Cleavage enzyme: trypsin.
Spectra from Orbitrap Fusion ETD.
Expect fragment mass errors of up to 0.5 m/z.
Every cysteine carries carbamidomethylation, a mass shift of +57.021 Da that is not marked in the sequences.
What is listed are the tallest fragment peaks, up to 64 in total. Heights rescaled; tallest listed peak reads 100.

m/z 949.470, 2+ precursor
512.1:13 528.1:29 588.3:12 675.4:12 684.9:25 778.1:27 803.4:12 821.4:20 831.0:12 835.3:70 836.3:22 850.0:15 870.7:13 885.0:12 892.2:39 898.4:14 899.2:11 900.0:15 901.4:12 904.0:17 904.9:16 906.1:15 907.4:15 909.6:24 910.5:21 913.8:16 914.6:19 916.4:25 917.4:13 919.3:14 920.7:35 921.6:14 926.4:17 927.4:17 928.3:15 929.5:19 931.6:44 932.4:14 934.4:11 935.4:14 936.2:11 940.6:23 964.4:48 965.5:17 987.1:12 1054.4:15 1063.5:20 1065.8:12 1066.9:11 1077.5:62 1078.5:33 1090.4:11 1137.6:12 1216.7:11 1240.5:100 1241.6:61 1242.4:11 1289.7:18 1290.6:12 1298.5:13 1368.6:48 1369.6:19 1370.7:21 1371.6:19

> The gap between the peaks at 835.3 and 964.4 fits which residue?
Peak-to-peak difference 129.1; matches glutamate (E), residue mass 129.0.

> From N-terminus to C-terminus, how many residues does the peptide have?
It has 16 residues.

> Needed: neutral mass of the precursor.
The calculation (m/z − 1.00728) × 2 returns 1896.925 Da.

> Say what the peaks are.
588.3 [y5], 675.4 [y6 +S], 835.3 [y7 +C], 964.4 [y8 +E], 1077.5 [y9 +L], 1240.5 [y10 +Y], 1368.6 [y11 +K], 684.9 [y11++], 778.1 [y13++ +SV], 892.2 [y15++ +ID], 821.4 [b7], 934.4 [b8 +L], 1063.5 [b9 +E], 512.1 [b5-H2O], 803.4 [b7-H2O], 916.4 [b8-H2O], 940.6 [p-H2O++], 836.3 [y7 iso1], 965.5 [y8 iso1], 1078.5 [y9 iso1], 1241.6 [y10 iso1], 1369.6 [y11 iso1]

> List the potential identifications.
1. DIDSVKYLECSALTQR, probability 99%

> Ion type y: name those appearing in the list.
y5, y6, y7, y8, y9, y10, y11, y13 and y15.

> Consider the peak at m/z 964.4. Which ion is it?
The peak at m/z 964.4 is y8: the last 8 residues (ECSALTQR), charge 1+.

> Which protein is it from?
Ras-related C3 botulinum toxin substrate 2 (Rac2, Q05144), residues 148 to 163.